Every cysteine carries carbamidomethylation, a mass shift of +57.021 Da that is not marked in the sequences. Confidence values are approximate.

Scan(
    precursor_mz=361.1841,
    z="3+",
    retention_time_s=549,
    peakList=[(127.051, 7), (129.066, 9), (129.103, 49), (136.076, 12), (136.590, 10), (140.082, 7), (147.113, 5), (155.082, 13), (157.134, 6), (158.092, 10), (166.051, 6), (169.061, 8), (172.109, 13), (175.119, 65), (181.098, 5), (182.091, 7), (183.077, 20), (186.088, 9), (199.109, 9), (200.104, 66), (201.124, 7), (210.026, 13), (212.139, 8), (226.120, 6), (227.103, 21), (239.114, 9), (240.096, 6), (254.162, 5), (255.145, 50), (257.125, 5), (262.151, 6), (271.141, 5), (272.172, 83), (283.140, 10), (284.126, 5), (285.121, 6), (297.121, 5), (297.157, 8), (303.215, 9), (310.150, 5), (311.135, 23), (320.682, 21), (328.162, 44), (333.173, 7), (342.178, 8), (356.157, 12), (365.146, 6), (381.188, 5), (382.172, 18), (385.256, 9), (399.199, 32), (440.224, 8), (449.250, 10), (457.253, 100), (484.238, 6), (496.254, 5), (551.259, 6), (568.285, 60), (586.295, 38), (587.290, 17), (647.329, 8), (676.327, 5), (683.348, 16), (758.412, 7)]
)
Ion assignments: 136.590 [y2++] | 158.092 [y1-NH3] | 172.109 [a2] | 175.119 [y1] | 182.091 [b2-H2O] | 183.077 [b2-NH3] | 186.088 [int. GQ] | 199.109 [int. PE-CO] | 200.104 [b2] | 226.120 [int. QP] | 227.103 [int. PE] | 254.162 [y2-H2O] | 255.145 [y2-NH3] | 257.125 [int. QQ] | 272.172 [y2] | 283.140 [int. GQP] | 284.126 [int. PEG] | 297.157 [int. QAP] | 310.150 [b3-H2O] | 311.135 [b3-NH3] | 328.162 [b3] | 333.173 [y6-H2O++] | 342.178 [y6++] | 381.188 [b4-H2O] | 382.172 [b4-NH3] | 399.199 [b4] | 440.224 [y4-NH3] | 457.253 [y4] | 496.254 [b5] | 568.285 [y5-H2O] | 586.295 [y5] | 683.348 [y6]
Hits:
  AQQAPEGQPR (99%)
PTMs: none | Explained intensity: 72% | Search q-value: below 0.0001 | From protein: Perilipin-4 (PLIN4, Q96Q06) | Protein positions: 1238-1247 | Precursor neutral mass: 1080.530 Da

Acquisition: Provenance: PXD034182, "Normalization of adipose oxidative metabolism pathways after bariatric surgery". Taxonomy: Homo sapiens. Label-free proteomics of human abdominal subcutaneous and visceral adipose tissue from people with severe obesity undergoing bariatric surgery, follow-up subcutaneous samples 6 months after surgery, and tissue from nonobese controls. The aim is to characterise obesity- and surgery-related changes in adipose mitochondrial and oxidative metabolism pathways. Peptides were produced with trypsin as the protease. Spectra from Q Exactive HF, fragmentation method HCD.